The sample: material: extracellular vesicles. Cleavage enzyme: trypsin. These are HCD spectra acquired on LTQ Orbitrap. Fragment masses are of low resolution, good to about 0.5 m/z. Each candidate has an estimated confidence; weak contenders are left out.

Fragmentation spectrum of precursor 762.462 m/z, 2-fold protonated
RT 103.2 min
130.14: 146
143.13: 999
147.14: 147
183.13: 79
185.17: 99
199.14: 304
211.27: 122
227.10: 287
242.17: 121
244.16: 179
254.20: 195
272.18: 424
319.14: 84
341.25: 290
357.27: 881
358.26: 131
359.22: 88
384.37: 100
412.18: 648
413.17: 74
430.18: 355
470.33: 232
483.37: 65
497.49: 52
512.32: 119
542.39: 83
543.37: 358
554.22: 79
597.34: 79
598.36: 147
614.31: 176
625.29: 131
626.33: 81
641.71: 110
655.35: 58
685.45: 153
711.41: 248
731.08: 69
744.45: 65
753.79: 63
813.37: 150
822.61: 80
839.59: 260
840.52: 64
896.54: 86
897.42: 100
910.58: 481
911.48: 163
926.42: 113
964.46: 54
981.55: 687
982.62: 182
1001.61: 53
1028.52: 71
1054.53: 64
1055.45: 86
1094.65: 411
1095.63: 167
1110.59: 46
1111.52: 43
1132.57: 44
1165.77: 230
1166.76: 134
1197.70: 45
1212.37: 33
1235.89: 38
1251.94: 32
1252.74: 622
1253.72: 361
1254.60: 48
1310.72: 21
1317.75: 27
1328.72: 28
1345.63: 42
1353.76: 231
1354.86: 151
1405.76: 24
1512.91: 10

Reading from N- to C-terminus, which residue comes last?
The residue is lysine (K).

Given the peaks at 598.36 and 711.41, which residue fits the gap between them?
The distance between the peaks is 113.05, which fits the residue mass of leucine or isoleucine (L/I), 113.08.

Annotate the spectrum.
147.14 y1 +K, 357.27 y3 +PI, 470.33 y4 +I, 598.36 y5 +Q, 711.41 y6 +L, 839.59 y7 +Q, 910.58 y8 +A, 981.55 y9 +A, 1094.65 y10 +L, 1165.77 y11 +A, 1252.74 y12 +S, 1353.76 y13 +T, 272.18 b2 +[+57.0215]-LT, 359.22 b3 +S, 430.18 b4 +A, 543.37 b5 +L, 614.31 b6 +A, 685.45 b7 +A, 813.37 b8 +Q, 926.42 b9 +L, 1054.53 b10 +Q, 130.14 y1-NH3, 242.17 y2-H2O, 254.20 b2-H2O, 341.25 b3-H2O, 412.18 b4-H2O, 597.34 b6-NH3, 143.13 a1, 244.16 a2, 358.26 y3 iso1, 840.52 y7 iso1, 911.48 y8 iso1, 982.62 y9 iso1, 1095.63 y10 iso1, 1166.76 y11 iso1, 1253.72 y12 iso1, 1354.86 y13 iso1

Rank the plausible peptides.
[+57.0215]-LTSALAAQLQIPIK (0.85); anything else (0.15)

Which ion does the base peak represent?
The ion at m/z 143.13 is a1, corresponding to the first residue (L), charge 1+, minus CO.

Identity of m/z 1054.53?
It is b10 at m/z 1054.53: the first 10 residues (LTSALAAQLQ), charge 1+.